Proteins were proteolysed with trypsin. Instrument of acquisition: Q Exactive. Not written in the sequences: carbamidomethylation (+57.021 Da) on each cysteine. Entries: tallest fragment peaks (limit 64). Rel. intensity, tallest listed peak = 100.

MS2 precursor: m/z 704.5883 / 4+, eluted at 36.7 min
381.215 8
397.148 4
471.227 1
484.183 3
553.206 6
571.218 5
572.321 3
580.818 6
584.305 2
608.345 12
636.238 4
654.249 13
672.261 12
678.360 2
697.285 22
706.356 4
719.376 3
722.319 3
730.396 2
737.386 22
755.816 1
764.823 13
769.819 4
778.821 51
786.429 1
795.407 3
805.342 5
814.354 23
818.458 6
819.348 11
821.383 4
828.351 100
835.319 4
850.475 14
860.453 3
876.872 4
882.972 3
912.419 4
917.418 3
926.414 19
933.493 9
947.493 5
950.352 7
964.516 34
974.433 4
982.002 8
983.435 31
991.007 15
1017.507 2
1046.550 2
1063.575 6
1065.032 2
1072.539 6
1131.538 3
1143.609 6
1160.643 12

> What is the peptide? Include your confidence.
HGSDSSTYDTEGRYVPVNLENIFSK (99%)

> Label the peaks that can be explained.
381.215 y3
608.345 y5
737.386 y6
850.475 y7
964.516 y8
1063.575 y9
1160.643 y10
580.818 y10++
818.458 y14++
882.972 y15++
933.493 y16++
991.007 y17++
1072.539 y18++
397.148 b4
484.183 b5
571.218 b6
672.261 b7
835.319 b8
950.352 b9
697.285 b13++
778.821 b14++
828.351 b15++
876.872 b16++
926.414 b17++
983.435 b18++
719.376 y6-H2O
947.493 y8-NH3
1046.550 y9-NH3
1143.609 y10-NH3
982.002 y17-H2O++
553.206 b6-H2O
654.249 b7-H2O
769.819 b14-H2O++
819.348 b15-H2O++
917.418 b17-H2O++
974.433 b18-H2O++

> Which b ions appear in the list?
b4, b5, b6, b7, b8, b9, b13, b14, b15, b16, b17 and b18.

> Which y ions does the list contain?
y3, y5, y6, y7, y8, y9, y10, y14, y15, y16, y17 and y18.

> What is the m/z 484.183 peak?
The ion b5 gives the peak at m/z 484.183; it corresponds to the first 5 residues (HGSDS), charge 1+.